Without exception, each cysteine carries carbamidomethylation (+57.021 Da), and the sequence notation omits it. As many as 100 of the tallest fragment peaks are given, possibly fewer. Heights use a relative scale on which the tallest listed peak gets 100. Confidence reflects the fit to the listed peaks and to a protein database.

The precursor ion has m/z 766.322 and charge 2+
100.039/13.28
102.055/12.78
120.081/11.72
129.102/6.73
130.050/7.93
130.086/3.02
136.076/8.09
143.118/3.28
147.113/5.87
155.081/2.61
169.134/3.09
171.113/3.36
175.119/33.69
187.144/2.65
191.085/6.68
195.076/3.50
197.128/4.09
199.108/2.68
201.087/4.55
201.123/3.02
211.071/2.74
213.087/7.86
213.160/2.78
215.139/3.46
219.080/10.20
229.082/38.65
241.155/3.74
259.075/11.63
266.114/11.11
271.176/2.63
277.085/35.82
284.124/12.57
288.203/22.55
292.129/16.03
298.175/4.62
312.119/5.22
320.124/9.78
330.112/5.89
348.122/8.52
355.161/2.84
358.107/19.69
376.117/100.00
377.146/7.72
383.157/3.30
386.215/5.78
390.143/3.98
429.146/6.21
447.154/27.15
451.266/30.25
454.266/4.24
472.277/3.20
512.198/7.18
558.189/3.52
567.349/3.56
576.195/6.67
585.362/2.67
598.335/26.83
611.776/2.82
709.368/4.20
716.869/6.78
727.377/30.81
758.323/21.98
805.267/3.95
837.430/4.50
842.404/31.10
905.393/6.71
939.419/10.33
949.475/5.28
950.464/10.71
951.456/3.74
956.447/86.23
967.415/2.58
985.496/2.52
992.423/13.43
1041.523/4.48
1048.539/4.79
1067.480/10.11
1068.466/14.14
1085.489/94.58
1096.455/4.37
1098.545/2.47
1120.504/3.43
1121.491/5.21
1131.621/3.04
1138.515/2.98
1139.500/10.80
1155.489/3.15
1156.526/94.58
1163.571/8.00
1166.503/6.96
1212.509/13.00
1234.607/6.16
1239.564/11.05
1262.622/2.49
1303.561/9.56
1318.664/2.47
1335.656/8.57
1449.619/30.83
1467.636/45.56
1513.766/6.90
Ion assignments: 175.12 y(1) +R; 288.20 y(2) +L; 451.27 y(3) +Y; 598.34 y(4) +F; 727.38 y(5) +E; 842.40 y(6) +D; 956.45 y(7) +N; 1085.49 y(8) +E; 1156.53 y(9) +A; 1303.56 y(10) +M(+15.99); 100.04 b(1) +(+42.01)-G; 229.08 b(2) +E; 376.12 b(3) +M(+15.99); 447.15 b(4) +A; 576.20 b(5) +E; 805.27 b(7) +ND; 271.18 y(2)-NH3; 709.37 y(5)-H2O; 939.42 y(7)-NH3; 1067.48 y(8)-H2O; 1068.47 y(8)-NH3; 1138.52 y(9)-H2O; 1139.50 y(9)-NH3; 1239.56 y(10)-CH4SO; 211.07 b(2)-H2O; 312.12 b(3)-CH4SO; 358.11 b(3)-H2O; 383.16 b(4)-CH4SO; 429.15 b(4)-H2O; 512.20 b(5)-CH4SO; 558.19 b(5)-H2O; 201.09 a(2); 348.12 a(3); 191.09 int(M(+15.99)A-CO); 219.08 int(M(+15.99)A); 259.08 int(EM(+15.99)-H2O); 277.09 int(EM(+15.99)); 102.06 E immonium; 120.08 F immonium; 136.08 Y immonium
Sequence: (+42.01)-GEM(+15.99)AENDEFYLR
Estimated confidence: 0.99
Elemental formula: C65H94N16O25S
Monoisotopic mass: 1530.6297 Da
Share of listed intensity explained: 68%
Cleavages seen: 11 of 11
Order not shown by the fragments: none

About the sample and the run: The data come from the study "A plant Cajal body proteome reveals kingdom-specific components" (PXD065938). The specimen is from Nicotiana benthamiana. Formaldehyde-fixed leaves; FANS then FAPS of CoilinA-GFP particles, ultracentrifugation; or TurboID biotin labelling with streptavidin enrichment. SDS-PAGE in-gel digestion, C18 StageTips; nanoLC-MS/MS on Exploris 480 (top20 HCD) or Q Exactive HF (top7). Enzyme: trypsin. Processing: isotope clusters collapsed and converted to charge 1; other peaks left as measured.